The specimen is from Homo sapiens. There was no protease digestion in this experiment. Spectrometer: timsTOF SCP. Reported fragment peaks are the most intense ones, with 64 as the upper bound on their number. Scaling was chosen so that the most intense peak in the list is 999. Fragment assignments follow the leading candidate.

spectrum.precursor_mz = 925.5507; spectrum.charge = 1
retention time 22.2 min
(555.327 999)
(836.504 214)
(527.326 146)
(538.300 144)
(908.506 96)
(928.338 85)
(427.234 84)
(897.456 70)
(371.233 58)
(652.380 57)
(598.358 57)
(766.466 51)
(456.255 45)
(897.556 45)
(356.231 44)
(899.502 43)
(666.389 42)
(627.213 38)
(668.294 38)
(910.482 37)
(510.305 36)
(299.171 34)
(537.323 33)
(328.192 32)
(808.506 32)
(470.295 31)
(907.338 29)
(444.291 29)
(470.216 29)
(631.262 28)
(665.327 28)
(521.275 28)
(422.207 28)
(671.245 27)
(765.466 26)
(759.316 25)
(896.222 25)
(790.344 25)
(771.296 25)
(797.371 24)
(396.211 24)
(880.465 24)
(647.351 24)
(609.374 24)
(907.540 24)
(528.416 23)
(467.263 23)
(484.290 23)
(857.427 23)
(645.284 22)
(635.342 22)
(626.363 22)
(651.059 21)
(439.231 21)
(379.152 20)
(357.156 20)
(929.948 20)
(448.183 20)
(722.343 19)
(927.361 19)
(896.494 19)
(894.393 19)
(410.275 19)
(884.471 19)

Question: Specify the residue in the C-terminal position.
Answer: Alanine, symbol A.

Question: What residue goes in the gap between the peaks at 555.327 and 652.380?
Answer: Spacing 97.053 -> proline (P), residue mass 97.053.

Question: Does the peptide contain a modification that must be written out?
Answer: No modification to report.

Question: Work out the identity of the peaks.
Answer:
371.23  y4
470.30  y5 +V
598.36  y6 +Q
456.26  b4
555.33  b5 +V
652.38  b6 +P
765.47  b7 +L
836.50  b8 +A
439.23  b4-NH3
537.32  b5-H2O
538.30  b5-NH3
635.34  b6-NH3
527.33  a5
808.51  a8
907.54  p-H2O
299.17  internal AQV
427.23  internal QAQV

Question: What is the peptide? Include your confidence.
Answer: KQAQVPLAA - firm, 99%

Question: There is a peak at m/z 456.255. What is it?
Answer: You are looking at b4 at m/z 456.255, which corresponds to the first 4 residues (KQAQ), charge 1+.

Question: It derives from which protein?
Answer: Protein transport protein Sec24C (SEC24C, P53992), residues 389 to 397.

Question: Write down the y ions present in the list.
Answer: y4, y5 and y6.

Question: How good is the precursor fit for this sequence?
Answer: Compared with the calculated m/z (925.5465), the error amounts to +4.5 ppm.